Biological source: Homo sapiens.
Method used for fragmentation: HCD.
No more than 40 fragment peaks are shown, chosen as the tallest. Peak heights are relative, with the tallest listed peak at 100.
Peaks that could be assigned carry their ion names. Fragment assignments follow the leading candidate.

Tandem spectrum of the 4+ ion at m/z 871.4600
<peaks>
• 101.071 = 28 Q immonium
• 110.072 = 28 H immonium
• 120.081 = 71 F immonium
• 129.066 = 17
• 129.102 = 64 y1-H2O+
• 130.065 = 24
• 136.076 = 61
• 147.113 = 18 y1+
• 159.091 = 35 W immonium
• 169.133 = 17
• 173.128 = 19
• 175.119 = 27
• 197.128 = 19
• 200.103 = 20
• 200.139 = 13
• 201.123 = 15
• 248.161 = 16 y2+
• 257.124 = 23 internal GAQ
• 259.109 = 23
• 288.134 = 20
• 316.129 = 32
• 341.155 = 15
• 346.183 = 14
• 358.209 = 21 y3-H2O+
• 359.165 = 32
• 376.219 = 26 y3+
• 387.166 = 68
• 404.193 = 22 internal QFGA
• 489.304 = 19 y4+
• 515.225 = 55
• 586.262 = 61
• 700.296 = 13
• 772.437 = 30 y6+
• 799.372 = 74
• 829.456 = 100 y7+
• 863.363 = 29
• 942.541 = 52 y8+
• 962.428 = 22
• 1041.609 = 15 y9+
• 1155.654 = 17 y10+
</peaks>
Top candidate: (ac)-EHARQQHNERLRKQFGAQANVIGPWIQTK (90%)
PTMs: acetylation on the N-terminus; Matched intensity: 46%; Cleavages seen: 9 of 28; From protein: Alpha-actinin-1 (ACTN1, P12814); Location: 621-649; Taxon: Homo sapiens; Stretches of unproven order: E1-A19, P24-W25